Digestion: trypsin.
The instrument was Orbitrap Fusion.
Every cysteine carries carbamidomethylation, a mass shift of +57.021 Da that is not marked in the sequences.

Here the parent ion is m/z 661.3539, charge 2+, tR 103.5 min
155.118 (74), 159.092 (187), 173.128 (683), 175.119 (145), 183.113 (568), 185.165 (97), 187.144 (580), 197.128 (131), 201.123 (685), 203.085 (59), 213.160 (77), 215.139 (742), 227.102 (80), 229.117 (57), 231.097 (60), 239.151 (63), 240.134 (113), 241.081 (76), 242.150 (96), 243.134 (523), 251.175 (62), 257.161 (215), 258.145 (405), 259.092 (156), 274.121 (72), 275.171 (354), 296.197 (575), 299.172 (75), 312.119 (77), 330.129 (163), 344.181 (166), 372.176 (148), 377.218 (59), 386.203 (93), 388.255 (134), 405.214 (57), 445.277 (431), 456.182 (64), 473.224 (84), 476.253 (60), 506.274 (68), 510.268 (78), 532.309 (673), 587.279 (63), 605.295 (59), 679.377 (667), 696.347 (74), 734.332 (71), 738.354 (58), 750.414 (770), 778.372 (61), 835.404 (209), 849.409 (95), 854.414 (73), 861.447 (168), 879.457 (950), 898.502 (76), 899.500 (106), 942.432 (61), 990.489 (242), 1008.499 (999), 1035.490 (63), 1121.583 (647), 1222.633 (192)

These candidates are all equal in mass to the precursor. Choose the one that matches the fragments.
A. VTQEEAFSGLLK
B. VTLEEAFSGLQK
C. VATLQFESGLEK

Option B: VTLEEAFSGLQK.

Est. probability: 99%
Peak labels: 1008.50 [y9], 879.46 [y8], 750.41 [y7], 215.14 [TL internal], 201.12 [b2], 173.13 [a2], 532.31 [y5], 679.38 [y6], 1121.58 [y10], 187.14 [TL-CO internal], 296.20 [b3-H2O], 183.11 [b2-H2O], 243.13 [LE internal], 445.28 [y4], 258.15 [y2-NH3], 275.17 [y2], 990.49 [y9-H2O], 257.16 [y2-H2O], 1222.63 [y11], 861.45 [y8-H2O], 344.18 [TLE internal], 330.13 [EEA internal], 259.09 [EE internal], 372.18 [LEE internal], 388.26 [y3], 197.13 [TL-H2O internal], 242.15 [LQ internal], 386.20 [SGLQ internal], 473.22 [TLEE internal], 312.12 [EEA-H2O internal], 241.08 [EE-H2O internal], 299.17 [GLQ internal], 231.10 [EE-CO internal], 405.21 [FSGL internal]